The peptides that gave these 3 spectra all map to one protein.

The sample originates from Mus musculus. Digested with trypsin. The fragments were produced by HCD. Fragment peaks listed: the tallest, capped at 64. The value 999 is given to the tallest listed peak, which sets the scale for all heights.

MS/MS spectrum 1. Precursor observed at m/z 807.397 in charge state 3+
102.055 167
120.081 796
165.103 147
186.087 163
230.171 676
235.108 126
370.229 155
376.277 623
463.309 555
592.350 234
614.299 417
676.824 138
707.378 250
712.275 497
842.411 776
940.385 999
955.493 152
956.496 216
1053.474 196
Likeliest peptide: [TMT6plex]-S[Phospho]AEDLDLLNASFQDESK[TMT6plex] (very high)
Peak annotations:
102.055 167 imm(E)
120.081 796 imm(F)
165.103 147 unassigned
186.087 163 internal-NA
230.171 676 tag ion
235.108 126 internal-SF
370.229 155 b2-H3PO4
376.277 623 y1
463.309 555 y2
592.350 234 y3
614.299 417 b4-H3PO4
676.824 138 unassigned
707.378 250 y4
712.275 497 b4
842.411 776 b6-H3PO4
940.385 999 b6
955.493 152 b7-H3PO4
956.496 216 unassigned
1053.474 196 b7

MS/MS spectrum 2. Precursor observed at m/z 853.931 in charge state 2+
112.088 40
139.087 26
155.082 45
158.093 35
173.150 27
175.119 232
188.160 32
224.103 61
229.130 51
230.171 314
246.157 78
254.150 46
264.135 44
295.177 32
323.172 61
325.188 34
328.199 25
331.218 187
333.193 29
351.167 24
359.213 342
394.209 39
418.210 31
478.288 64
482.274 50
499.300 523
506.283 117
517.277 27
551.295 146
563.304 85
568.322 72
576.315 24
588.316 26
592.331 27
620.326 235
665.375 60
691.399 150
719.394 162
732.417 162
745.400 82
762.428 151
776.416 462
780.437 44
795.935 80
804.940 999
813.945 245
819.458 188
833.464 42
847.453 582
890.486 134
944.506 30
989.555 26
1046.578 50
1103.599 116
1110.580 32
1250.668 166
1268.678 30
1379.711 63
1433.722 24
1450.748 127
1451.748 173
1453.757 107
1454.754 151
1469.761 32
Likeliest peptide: [TMT6plex]-EFGGVGAPPS[Phospho]PGVAR (very high)
Peak annotations:
112.088 40 imm(R-NH3)
139.087 26 unassigned
155.082 45 internal-PG
158.093 35 y1-NH3
173.150 27 unassigned
175.119 232 y1
188.160 32 unassigned
224.103 61 unassigned
229.130 51 y2-NH3
230.171 314 tag ion
246.157 78 y2
254.150 46 internal-PGV
264.135 44 unassigned
295.177 32 unassigned
323.172 61 internal-GAPP
325.188 34 internal-VGAP
328.199 25 y3-NH3
331.218 187 a1
333.193 29 y7-H3PO4^2
351.167 24 unassigned
359.213 342 b1
394.209 39 unassigned
418.210 31 unassigned
478.288 64 a2
482.274 50 y5-NH3
499.300 523 y5
506.283 117 b2
517.277 27 unassigned
551.295 146 unassigned
563.304 85 b3
568.322 72 y6-H3PO4
576.315 24 unassigned
588.316 26 unassigned
592.331 27 a4
620.326 235 b4
665.375 60 y7-H3PO4
691.399 150 a5
719.394 162 b5
732.417 162 unassigned
745.400 82 unassigned
762.428 151 y8-H3PO4
776.416 462 b6
780.437 44 unassigned
795.935 80 unassigned
804.940 999 precursor-H3PO4^2
813.945 245 unassigned
819.458 188 a7
833.464 42 y9-H3PO4
847.453 582 b7
890.486 134 y10-H3PO4
944.506 30 b8
989.555 26 y11-H3PO4
1046.578 50 y12-H3PO4
1103.599 116 y13-H3PO4
1110.580 32 b10-H3PO4
1250.668 166 y14-H3PO4
1268.678 30 unassigned
1379.711 63 unassigned
1433.722 24 unassigned
1450.748 127 unassigned
1451.748 173 unassigned
1453.757 107 unassigned
1454.754 151 unassigned
1469.761 32 unassigned

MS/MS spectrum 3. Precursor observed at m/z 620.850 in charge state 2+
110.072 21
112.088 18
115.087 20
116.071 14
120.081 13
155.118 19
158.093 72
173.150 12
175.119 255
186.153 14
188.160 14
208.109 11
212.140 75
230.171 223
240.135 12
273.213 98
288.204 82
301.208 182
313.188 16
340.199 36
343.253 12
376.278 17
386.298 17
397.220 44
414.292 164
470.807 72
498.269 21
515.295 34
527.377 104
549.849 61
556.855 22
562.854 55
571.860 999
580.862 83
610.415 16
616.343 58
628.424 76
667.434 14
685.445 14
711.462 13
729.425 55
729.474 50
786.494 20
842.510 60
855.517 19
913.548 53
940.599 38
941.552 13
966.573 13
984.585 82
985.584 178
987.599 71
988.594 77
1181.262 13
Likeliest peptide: [TMT6plex]-ALLTTGS[Phospho]LR (very high)
Peak annotations:
110.072 21 unassigned
112.088 18 imm(R-NH3)
115.087 20 unassigned
116.071 14 unassigned
120.081 13 unassigned
155.118 19 unassigned
158.093 72 y1-NH3
173.150 12 unassigned
175.119 255 y1
186.153 14 unassigned
188.160 14 unassigned
208.109 11 unassigned
212.140 75 unassigned
230.171 223 tag ion
240.135 12 unassigned
273.213 98 a1
288.204 82 y2
301.208 182 b1
313.188 16 unassigned
340.199 36 unassigned
343.253 12 unassigned
376.278 17 unassigned
386.298 17 a2
397.220 44 unassigned
414.292 164 b2
470.807 72 unassigned
498.269 21 unassigned
515.295 34 y5-H3PO4
527.377 104 b3
549.849 61 unassigned
556.855 22 unassigned
562.854 55 unassigned
571.860 999 precursor-H3PO4^2
580.862 83 unassigned
610.415 16 b4-H2O
616.343 58 y6-H3PO4
628.424 76 b4
667.434 14 unassigned
685.445 14 unassigned
711.462 13 b5-H2O
729.425 55 y7-H3PO4
729.474 50 b5
786.494 20 b6
842.510 60 y8-H3PO4
855.517 19 b7-H3PO4
913.548 53 unassigned
940.599 38 unassigned
941.552 13 unassigned
966.573 13 unassigned
984.585 82 unassigned
985.584 178 unassigned
987.599 71 unassigned
988.594 77 unassigned
1181.262 13 unassigned

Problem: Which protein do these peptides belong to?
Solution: Synaptojanin-1 (Synj1, Q8CHC4).